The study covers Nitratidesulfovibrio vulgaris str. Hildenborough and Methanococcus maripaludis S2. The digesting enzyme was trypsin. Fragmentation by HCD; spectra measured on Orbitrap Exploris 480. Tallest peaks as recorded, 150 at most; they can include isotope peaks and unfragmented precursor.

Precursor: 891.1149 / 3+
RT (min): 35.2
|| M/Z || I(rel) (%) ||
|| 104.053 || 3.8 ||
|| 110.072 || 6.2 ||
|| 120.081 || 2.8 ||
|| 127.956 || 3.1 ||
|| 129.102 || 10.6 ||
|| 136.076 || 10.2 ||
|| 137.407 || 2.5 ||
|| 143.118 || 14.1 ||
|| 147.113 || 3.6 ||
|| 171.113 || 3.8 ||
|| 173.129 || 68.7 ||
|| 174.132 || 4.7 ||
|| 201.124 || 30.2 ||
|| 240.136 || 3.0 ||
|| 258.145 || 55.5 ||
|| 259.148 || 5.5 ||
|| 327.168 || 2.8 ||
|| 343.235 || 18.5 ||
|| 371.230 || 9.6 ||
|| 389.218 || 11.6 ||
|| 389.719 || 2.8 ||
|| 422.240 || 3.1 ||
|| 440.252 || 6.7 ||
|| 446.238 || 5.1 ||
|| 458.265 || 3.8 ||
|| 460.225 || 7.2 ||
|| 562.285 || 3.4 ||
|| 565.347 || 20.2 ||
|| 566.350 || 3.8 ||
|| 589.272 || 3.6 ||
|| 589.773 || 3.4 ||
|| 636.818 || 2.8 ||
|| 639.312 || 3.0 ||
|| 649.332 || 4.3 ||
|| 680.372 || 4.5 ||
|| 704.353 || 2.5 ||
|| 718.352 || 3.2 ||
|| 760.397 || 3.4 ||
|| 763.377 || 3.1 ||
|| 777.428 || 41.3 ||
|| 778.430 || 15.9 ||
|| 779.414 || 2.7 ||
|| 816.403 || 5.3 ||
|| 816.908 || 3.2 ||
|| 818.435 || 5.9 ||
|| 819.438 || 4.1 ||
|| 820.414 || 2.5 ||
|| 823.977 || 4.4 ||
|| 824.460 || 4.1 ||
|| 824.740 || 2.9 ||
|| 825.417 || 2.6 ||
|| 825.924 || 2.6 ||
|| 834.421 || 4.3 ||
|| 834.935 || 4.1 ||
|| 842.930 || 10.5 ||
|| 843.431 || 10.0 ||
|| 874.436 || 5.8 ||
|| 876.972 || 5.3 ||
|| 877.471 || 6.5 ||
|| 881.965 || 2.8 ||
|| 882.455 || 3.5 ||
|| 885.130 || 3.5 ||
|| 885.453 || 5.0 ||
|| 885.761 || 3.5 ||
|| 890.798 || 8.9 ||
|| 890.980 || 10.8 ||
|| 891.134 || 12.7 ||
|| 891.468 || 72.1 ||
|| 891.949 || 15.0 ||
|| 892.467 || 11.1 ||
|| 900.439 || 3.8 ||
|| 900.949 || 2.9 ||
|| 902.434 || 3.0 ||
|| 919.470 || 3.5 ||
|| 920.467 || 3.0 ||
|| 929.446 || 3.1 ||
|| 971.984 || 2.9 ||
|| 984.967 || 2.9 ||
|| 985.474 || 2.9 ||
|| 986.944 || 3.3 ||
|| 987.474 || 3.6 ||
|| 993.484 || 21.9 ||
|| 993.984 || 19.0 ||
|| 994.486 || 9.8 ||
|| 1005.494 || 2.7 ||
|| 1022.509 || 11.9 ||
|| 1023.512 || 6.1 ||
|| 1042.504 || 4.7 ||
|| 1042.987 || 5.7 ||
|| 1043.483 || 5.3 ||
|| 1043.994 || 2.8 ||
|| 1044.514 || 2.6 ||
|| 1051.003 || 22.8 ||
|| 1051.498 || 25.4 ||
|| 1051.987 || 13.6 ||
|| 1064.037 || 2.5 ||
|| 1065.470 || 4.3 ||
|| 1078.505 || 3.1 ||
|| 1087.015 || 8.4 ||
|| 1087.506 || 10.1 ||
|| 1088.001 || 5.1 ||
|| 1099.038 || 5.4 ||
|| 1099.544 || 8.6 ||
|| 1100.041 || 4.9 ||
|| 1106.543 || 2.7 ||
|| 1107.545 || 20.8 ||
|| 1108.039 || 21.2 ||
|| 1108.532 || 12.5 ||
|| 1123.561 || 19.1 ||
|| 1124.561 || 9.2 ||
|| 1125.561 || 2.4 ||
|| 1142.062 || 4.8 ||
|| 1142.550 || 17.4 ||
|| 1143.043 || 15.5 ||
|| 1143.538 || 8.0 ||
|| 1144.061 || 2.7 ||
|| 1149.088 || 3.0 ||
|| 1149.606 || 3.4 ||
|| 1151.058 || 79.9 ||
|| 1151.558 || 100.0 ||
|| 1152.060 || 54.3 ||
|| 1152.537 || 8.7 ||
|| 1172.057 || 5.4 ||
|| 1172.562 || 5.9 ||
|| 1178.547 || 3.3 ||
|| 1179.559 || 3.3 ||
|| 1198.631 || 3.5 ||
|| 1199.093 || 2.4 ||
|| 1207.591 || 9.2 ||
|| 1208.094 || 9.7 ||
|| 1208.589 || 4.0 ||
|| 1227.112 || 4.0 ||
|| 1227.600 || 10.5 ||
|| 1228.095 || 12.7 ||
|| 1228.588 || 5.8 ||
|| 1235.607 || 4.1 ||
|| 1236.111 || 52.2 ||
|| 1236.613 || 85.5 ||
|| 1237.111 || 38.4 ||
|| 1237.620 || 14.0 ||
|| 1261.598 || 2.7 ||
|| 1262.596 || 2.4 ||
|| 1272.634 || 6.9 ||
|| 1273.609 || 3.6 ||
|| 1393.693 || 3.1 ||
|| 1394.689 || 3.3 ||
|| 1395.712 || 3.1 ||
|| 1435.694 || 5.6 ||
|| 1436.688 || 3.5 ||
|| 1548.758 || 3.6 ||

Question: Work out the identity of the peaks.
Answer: [(147.11, "y1 +K"), (565.35, "y4 +YVR"), (680.37, "y5 +D"), (777.43, "y6 +P"), (389.22, "y6^2+"), (446.24, "y7^2+ +N"), (1022.51, "y8 +M"), (1123.56, "y9 +T"), (562.29, "y9^2+"), (842.93, "y13^2+"), (900.44, "y14^2+ +D"), (993.48, "y15^2+ +W"), (1051.00, "y16^2+ +D"), (1107.55, "y17^2+ +I"), (1151.06, "y18^2+ +S"), (1207.59, "y19^2+ +I"), (1236.11, "y20^2+ +G"), (201.12, "b2 +SL"), (258.15, "b3 +G"), (371.23, "b4 +I"), (458.27, "b5 +S"), (987.47, "b9"), (1272.63, "b11 +RE"), (636.82, "b11^2+"), (1435.69, "b12 +Y"), (718.35, "b12^2+"), (1548.76, "b13 +I"), (825.42, "b14^2+ +T"), (129.10, "y1-H2O"), (760.40, "y6-NH3"), (874.44, "y7-NH3"), (1005.49, "y8-NH3"), (1106.54, "y9-NH3"), (834.42, "y13-NH3^2+"), (984.97, "y15-NH3^2+"), (1099.04, "y17-NH3^2+"), (1142.06, "y18-H2O^2+"), (1142.55, "y18-NH3^2+"), (1199.09, "y19-NH3^2+"), (1227.11, "y20-H2O^2+"), (1227.60, "y20-NH3^2+"), (240.14, "b3-H2O"), (440.25, "b5-H2O"), (816.40, "b14-H2O^2+"), (173.13, "a2"), (343.24, "a4"), (143.12, "int. LG-CO"), (171.11, "int. LG"), (460.23, "int. ITMN"), (104.05, "M immonium"), (136.08, "Y immonium"), (174.13, "a2 iso1"), (259.15, "b3 iso1"), (389.72, "y6^2+ iso1"), (566.35, "y4 iso1"), (778.43, "y6 iso1"), (816.91, "b14-H2O^2+ iso1"), (825.92, "b14^2+ iso1"), (843.43, "y13^2+ iso1"), (985.47, "y15-NH3^2+ iso1"), (993.98, "y15^2+ iso1"), (994.49, "y15^2+ iso2"), (1023.51, "y8 iso1"), (1051.50, "y16^2+ iso1"), (1099.54, "y17-NH3^2+ iso1"), (1100.04, "y17-NH3^2+ iso2"), (1108.04, "y17^2+ iso1"), (1108.53, "y17^2+ iso2"), (1124.56, "y9 iso1"), (1125.56, "y9 iso2"), (1143.04, "y18-NH3^2+ iso1"), (1143.54, "y18-NH3^2+ iso2"), (1151.56, "y18^2+ iso1"), (1152.06, "y18^2+ iso2"), (1208.09, "y19^2+ iso1"), (1208.59, "y19^2+ iso2"), (1228.10, "y20-NH3^2+ iso1"), (1228.59, "y20-NH3^2+ iso2"), (1236.61, "y20^2+ iso1"), (1237.11, "y20^2+ iso2"), (1237.62, "y20^2+ iso3"), (1436.69, "b12 iso1")]

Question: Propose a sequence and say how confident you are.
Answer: SLGISIDWDREYITMNPDYVRK (99%)

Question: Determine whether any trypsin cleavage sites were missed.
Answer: Yes, 2; the enzyme did not cut after R10 and R21.

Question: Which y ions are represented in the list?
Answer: y1, y4, y5, y6, y7, y8, y9, y13, y14, y15, y16, y17, y18, y19 and y20.

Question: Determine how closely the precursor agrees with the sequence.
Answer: Compared with the calculated m/z (891.1110), the error amounts to +4.4 ppm.